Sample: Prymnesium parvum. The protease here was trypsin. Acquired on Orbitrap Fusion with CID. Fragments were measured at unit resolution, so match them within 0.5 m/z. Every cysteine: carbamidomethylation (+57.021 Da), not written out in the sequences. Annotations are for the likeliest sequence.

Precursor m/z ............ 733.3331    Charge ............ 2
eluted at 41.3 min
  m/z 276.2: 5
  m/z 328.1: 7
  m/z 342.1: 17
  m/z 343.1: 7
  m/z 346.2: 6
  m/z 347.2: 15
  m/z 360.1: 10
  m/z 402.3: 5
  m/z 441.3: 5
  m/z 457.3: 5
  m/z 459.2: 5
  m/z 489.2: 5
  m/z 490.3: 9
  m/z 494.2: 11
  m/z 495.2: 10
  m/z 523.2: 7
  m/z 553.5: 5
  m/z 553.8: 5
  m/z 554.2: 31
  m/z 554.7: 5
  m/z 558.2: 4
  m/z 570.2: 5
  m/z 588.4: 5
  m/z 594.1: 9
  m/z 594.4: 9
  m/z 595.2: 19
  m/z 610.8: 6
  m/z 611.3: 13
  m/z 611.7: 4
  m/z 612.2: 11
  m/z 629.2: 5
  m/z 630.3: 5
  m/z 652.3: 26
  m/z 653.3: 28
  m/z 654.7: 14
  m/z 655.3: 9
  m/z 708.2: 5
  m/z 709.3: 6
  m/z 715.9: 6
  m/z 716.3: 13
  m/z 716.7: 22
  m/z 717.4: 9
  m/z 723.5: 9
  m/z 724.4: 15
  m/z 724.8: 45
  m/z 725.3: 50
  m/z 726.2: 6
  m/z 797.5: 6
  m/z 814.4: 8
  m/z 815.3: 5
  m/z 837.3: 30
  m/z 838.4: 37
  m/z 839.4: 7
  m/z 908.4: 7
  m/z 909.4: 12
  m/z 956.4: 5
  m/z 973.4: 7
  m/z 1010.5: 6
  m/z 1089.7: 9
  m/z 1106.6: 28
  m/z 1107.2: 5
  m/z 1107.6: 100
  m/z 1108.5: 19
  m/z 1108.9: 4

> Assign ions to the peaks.
724.8 precursor-H2O++, 554.2 y11++, 837.3 y8+, 1106.6 y11+, 652.3 y6+, 595.2 y5+, 342.1 b4-H2O+, 347.2 y3+, 611.3 b7-H2O+, 494.2 y4+, 360.1 b4+, 814.4 b9+, 908.4 y9+, 610.8 y12++, 629.2 b7+, 457.3 b5+, 558.2 b6+

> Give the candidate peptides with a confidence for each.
{"SASNPTANAGTFGDR": 0.99}

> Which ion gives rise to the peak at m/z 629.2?
m/z 629.2 corresponds to b7+, i.e. the first 7 residues (SASNPTA), charge 1+.